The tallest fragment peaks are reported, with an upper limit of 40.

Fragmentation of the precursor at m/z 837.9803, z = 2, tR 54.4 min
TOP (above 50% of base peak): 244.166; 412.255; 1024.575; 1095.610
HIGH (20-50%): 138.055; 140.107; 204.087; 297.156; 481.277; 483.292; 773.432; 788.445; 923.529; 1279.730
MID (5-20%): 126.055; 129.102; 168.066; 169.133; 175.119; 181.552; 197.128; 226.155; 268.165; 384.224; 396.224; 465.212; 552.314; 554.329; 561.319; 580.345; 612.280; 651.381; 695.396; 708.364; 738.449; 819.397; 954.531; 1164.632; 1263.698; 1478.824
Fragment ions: [(244.17, "y_2 +PK"), (412.26, "y_4 +PA"), (483.29, "y_5 +A"), (554.33, "y_6 +A"), (738.45, "y_7 +K[Propionyl]"), (923.53, "y_9 +GQ"), (1024.58, "y_10 +T"), (1095.61, "y_11 +A"), (1279.73, "y_12 +K[Propionyl]"), (1478.82, "y_14 +AQ"), (788.45, "y_15++ +P"), (197.13, "b_2 +VP"), (268.17, "b_3 +A"), (396.22, "b_4 +Q"), (580.35, "b_5 +K[Propionyl]"), (651.38, "b_6 +A"), (561.32, "b_10++"), (1263.70, "b_12 +AA"), (129.10, "y_1-H2O"), (226.16, "y_2-H2O"), (695.40, "y_13-H2O++"), (552.31, "b_10-H2O++"), (169.13, "a_2"), (297.16, "int(PAQ)"), (384.22, "int(AQK[Propionyl])"), (481.28, "int(PAQK[Propionyl])")]
Call: VPAQK[Propionyl]ATGQK[Propionyl]AAPAPK
How sure: 90%
Formula: C75H127N21O22; Precursor mass error: -0.2 ppm; Explained intensity: 74%; Source protein: Large ribosomal subunit protein eL14 (RPL14, P50914); Location: 178-193; Organism: Homo sapiens; Neutral mass: 1673.946 Da

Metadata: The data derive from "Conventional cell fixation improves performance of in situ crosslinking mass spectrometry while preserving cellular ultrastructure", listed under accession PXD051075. The study covers Escherichia coli and Homo sapiens. Digestion was done with trypsin. Fragmentation: HCD; instrument: Orbitrap Eclipse.